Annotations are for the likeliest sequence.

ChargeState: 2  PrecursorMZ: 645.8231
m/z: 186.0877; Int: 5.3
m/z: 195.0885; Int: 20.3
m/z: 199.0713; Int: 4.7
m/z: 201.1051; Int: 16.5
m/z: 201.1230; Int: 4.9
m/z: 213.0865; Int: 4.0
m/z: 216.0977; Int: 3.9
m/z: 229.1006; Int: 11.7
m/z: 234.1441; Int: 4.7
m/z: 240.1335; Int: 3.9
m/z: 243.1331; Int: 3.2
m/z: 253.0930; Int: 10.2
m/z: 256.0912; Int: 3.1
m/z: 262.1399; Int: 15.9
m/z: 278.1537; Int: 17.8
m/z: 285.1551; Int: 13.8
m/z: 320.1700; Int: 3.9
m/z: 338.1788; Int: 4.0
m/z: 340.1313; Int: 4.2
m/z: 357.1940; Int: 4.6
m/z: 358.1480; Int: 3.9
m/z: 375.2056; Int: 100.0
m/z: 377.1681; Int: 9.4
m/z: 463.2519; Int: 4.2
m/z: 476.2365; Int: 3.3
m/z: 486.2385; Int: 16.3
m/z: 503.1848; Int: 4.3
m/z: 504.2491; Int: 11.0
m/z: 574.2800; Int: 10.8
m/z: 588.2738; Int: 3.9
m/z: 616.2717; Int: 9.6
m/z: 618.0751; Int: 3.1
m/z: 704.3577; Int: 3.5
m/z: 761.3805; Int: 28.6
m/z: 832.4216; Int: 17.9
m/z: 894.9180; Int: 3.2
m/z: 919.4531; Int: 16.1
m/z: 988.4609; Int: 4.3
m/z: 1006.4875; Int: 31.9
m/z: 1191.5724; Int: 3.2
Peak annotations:
  278.1537 y2
  375.2056 y3
  504.2491 y4
  704.3577 y6
  761.3805 y7
  832.4216 y8
  919.4531 y9
  1006.4875 y10
  1191.5724 y12
  285.1551 b3
  357.1940 y3-18
  486.2385 y4-18
  988.4609 y10-18
  186.0877 int GQ
  201.1051 int PM-28
  201.1230 int SL
  216.0977 int QS
  229.1006 int PM
  243.1331 int LE
Proposed sequence: VGQSSAGSLEPMK
Estimated confidence: 99%
Precursor error: +2.4 ppm
Bonds covered: 9 of 12
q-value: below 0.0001
From protein: Spindle assembly abnormal protein 6 N-terminal domain-containing protein (LMXM_36_6640, E9AUA0)
Protein's organism: Leishmania mexicana
Neutral mass: 1289.632 Da
Stretches of unproven order: G2-Q3, S8-L9, M12-K13

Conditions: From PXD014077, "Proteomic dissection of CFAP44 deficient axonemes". The biological source of the sample is Leishmania mexicana MHOM/GT/2001/U1103. Experimental condition: strain: MHOM/GT/2001/U1103 Cas9 T7; material: flagellar skeletons (axonemes) of promastigotes; genotype: parental (Cas9 T7); extract: detergent- and salt-insoluble flagellar skeleton fraction. Protein digestion was performed with trypsin. Note that the data were acquired on Q Exactive with HCD fragmentation.